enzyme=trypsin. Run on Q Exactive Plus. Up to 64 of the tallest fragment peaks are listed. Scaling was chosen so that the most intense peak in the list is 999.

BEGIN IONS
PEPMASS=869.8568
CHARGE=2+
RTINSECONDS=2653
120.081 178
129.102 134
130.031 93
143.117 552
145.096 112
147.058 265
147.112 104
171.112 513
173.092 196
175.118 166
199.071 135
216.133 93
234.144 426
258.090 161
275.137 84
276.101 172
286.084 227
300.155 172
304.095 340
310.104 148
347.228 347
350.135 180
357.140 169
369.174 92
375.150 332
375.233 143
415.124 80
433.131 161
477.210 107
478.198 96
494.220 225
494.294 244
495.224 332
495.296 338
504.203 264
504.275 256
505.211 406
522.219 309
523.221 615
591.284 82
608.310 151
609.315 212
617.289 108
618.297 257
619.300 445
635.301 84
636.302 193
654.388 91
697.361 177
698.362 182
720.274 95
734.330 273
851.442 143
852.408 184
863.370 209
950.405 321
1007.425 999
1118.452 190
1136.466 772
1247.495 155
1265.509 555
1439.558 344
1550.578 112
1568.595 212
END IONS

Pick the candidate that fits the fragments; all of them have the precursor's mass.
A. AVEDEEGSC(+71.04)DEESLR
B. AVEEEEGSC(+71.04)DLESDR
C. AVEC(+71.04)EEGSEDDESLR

The answer is C. Number of matched b and y ions: 9 for A, 8 for B and 15 for C.

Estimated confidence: fairly confident
Labelled peaks: y1 (175.118), y3 (375.233), y4 (504.275), y5 (619.300), y6 (734.330), y7 (863.370), y8 (950.405), y9 (1007.425), y10 (1136.466), y11 (1265.509), y12 (1439.558), y12^2 (720.274), y13 (1568.595), b2 (171.112), b3 (300.155), y10-18 (1118.452), y11-18 (1247.495), y13-18 (1550.578), a2 (143.117), internal-EC(+71.04)-28 (276.101), internal-EC(+71.04)-18 (286.084), internal-EC(+71.04) (304.095)